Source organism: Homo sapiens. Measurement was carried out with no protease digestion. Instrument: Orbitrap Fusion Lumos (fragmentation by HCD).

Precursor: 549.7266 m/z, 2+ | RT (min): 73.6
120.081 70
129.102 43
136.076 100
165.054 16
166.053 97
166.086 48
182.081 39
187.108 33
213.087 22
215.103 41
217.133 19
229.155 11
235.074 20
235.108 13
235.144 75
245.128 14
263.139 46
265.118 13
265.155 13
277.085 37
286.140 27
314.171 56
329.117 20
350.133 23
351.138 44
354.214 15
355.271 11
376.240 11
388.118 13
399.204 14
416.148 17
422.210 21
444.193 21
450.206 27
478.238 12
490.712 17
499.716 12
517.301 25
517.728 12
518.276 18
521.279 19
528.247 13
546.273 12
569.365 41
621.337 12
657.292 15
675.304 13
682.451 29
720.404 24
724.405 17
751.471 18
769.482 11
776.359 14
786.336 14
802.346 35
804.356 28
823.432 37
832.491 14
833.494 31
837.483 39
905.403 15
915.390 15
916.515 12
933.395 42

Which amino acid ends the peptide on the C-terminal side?
It is methionine (M).

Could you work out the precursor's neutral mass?
In daltons, 1097.439, from (m/z − 1.00728) × 2.

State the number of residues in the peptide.
The peptide is 9 residues long.

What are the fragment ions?
166.053 (y1+) | 245.128 (b2+) | 399.204 (b4+) | 546.273 (b5+) | 675.304 (b6+) | 804.356 (b7+) | 933.395 (b8+) | 277.085 (y2-H2O+) | 657.292 (b6-H2O+) | 786.336 (b7-H2O+) | 915.390 (b8-H2O+) | 217.133 (a2+) | 518.276 (a5+) | 776.359 (a7+) | 905.403 (a8+) | 517.728 (prec-CH4SO++) | 528.247 (internal PGPFE) | 120.081 (imm. F)

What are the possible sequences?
{"FPGPFEEEM(ox)": "98%"}
Probably mixed in: KLIDVISM(ox)Y/2 at m/z 549.30, with 182.081 (y1+) | 329.117 (y2+) | 355.271 (b3+) | 416.148 (y3+) | 569.365 (b5+) | 682.451 (b6+) | 769.482 (b7+) | 916.515 (b8+)